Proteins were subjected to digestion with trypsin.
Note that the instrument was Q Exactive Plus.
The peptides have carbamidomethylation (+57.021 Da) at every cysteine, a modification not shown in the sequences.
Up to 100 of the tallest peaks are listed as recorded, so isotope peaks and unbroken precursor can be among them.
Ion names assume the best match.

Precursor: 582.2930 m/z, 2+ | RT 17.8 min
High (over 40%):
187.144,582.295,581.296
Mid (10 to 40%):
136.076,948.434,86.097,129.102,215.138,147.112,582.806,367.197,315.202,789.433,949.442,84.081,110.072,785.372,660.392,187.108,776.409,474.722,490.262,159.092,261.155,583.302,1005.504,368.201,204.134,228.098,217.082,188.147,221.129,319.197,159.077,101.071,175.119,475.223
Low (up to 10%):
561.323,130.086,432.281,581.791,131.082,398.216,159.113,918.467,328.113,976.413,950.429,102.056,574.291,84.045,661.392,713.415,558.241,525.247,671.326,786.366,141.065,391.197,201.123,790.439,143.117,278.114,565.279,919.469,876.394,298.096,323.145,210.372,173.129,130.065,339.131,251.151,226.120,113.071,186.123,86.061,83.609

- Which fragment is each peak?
  147.112 y(1) +K | 319.197 y(3) +TA | 432.281 y(4) +I | 561.323 y(5) +E | 660.392 y(6) +V | 789.433 y(7) +E | 1005.504 y(9) +SE | 159.077 b(2) +GT | 129.102 y(1)-18 | 130.086 y(1)-17 | 201.123 y(2)-17 | 141.065 b(2)-18 | 228.098 b(3)-18 | 131.082 a(2) | 582.295 precursor^2+ | 84.045 imm(E-18) | 84.081 imm(K-17) | 86.097 imm(L/I) | 102.056 imm(E) | 661.392 y(6) isotope | 790.439 y(7) isotope

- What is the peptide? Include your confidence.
  GTSEEVEITAK
Conf.: firm
Other possibilities: none

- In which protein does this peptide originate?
  Midasin (NEZAVI_LOCUS11115, A0A9P0MTR1), residues 1119 to 1129.